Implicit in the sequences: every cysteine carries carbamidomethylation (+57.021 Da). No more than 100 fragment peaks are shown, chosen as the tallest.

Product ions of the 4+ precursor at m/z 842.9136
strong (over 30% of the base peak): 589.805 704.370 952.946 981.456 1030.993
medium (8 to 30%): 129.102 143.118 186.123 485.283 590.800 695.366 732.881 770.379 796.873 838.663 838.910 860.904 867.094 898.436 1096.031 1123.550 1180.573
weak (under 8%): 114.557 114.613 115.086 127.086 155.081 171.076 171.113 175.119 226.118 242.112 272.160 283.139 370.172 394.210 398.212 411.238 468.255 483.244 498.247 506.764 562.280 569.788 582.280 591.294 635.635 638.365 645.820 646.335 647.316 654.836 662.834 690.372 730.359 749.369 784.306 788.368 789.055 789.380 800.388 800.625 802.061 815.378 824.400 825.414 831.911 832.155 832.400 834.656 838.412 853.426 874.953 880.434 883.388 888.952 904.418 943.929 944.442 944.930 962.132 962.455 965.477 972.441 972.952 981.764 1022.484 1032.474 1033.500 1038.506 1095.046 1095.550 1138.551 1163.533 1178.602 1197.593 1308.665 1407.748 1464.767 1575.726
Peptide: GLTGRP[+15.9949]GDAGPQGKVGPSGAP[+15.9949]GEDGRP[+15.9949]GPP[+15.9949]GPQGAR
Confidence in the match: 0.65
Other possibilities: none found
Neutral mass: 3367.625 Da
Ions assigned: 981.456: y21++; 1030.993: y22++; 952.946: y20++; 704.370: b15++; 589.805: y12++; 1123.550: b12+; 732.881: b16++; 770.379: b8+; 796.873: y16++; 898.436: b10+; 1180.573: b13+; 838.910: precursor-NH3++++ isotope; 186.123: internal GK; 695.366: b15-H2O++; 867.094: y28+++; 838.663: precursor-NH3++++; 1096.031: b24++; 485.283: b5+; 143.118: a2+; 860.904: y18++; 654.836: b14++; 965.477: y10+; 824.400: y26+++; 904.418: y19++; 832.400: y17++; 1095.550: a12+; 1308.665: b14+; 175.119: y1+; 749.369: y24+++; 972.952: y21-NH3++; 1178.602: y12+; 888.952: b20++; 838.412: precursor-H2O++++; 962.132: y31+++; 647.316: y13++; 171.113: b2+; 730.359: y23+++; 562.280: b12++; 1095.046: y23++; 411.238: internal PQGK; 635.635: y20+++; 226.118: internal PQ; 972.441: y21-H2O++; 468.255: b5-NH3+; 1407.748: b15+; 802.061: b26+++; 127.086: internal GP-CO; 944.442: y20-NH3++; 788.368: y16-NH3++; 498.247: b11++; 1022.484: y22-NH3++; 880.434: b10-H2O+; 1464.767: b16+; 1038.506: b23++; 483.244: y10++; 283.139: internal GPQ; 853.426: b19++; 171.076: internal P[+15.9949]G; 943.929: y20-H2O++; 1575.726: y16-NH3+; 155.081: internal GP; 1163.533: b13-NH3+; 398.212: y8++; 242.112: internal GPS; 582.280: b13-NH3++; 800.388: y34++++; 272.160: b3+

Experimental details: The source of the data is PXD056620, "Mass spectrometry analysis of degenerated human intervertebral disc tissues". The sample comes from Homo sapiens. Degenerated human intervertebral disc tissues from patients undergoing surgery for low back pain were graded histologically as mild or severe degeneration. Label-free proteomics compared protein abundance between the two groups, with matched plasma also analysed. Conditions of this sample: material: intervertebral disc; clinical group: degenerative disc disease. Proteolysis was carried out with trypsin. Which instrument and fragmentation? Q Exactive HF and HCD.